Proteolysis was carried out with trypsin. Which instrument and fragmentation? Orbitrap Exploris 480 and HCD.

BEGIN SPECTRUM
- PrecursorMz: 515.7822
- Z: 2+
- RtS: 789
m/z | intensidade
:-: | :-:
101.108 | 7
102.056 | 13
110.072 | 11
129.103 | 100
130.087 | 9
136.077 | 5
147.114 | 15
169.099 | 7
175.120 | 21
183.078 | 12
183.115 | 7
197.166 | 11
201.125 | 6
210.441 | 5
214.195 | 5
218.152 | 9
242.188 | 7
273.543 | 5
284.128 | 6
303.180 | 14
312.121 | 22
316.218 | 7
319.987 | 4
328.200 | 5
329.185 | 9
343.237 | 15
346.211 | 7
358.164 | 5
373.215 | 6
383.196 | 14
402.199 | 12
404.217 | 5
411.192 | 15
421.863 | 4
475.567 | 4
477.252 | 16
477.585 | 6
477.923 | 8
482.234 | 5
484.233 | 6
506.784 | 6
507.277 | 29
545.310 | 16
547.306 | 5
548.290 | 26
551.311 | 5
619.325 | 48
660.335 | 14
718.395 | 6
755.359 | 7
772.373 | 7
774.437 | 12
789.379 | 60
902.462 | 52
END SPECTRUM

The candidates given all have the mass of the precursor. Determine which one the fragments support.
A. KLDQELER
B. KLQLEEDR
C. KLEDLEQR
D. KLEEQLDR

(C)
Matches (b and y ions) = 4 for A, 4 for B, 7 for C and 5 for D.

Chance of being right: 99%
Peaks accounted for: 101.108 -> a(1), 102.056 -> Imm-E, 175.120 -> y(1), 214.195 -> a(2), 242.188 -> b(2), 303.180 -> y(2), 343.237 -> a(3), 358.164 -> internal LED, 545.310 -> y(4), 660.335 -> y(5), 789.379 -> y(6), 902.462 -> y(7)